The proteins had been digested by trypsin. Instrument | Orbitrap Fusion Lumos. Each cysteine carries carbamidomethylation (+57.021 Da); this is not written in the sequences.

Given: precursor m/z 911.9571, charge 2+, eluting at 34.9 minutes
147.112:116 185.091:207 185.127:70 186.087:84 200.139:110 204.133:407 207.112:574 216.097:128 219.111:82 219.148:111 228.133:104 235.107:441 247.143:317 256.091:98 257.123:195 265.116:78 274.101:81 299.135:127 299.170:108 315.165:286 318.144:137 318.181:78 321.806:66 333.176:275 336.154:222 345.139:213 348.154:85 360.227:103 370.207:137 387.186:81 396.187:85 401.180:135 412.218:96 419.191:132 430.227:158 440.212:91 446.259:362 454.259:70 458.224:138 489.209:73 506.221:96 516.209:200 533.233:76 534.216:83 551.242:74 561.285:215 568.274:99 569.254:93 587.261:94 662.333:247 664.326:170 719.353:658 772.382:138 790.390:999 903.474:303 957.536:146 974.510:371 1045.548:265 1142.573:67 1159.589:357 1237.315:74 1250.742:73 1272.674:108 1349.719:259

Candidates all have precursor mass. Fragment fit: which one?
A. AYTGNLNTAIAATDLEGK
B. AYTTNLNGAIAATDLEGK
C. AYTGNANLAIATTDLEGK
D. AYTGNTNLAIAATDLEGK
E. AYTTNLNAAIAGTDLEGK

Answer: E
b and y ions matched in the spectrum: 8 for A, 13 for B, 8 for C, 8 for D and 17 for E.

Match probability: 0.99
Fragment annotation: 147.112 is y1, 185.127 is int AI, 186.087 is int NA, 200.139 is int NL-CO, 204.133 is y2, 207.112 is a2, 216.097 is int TN, 228.133 is int NL, 235.107 is b2, 256.091 is int GTD-H2O, 257.123 is int NAA, 265.116 is int YT, 274.101 is int GTD, 299.170 is int LNA, 315.165 is y3-H2O, 318.144 is b3-H2O, 333.176 is y3, 336.154 is b3, 345.139 is int AGTD, 370.207 is int LNAA, 387.186 is int GTDL, 419.191 is b4-H2O, 430.227 is int TTNL, 446.259 is y4, 533.233 is b5-H2O, 534.216 is b5-NH3, 551.242 is b5, 561.285 is y5, 662.333 is y6, 664.326 is b6, 719.353 is y7, 772.382 is y8-H2O, 790.390 is y8, 903.474 is y9, 974.510 is y10, 1045.548 is y11, 1142.573 is y12-NH3, 1159.589 is y12, 1272.674 is y13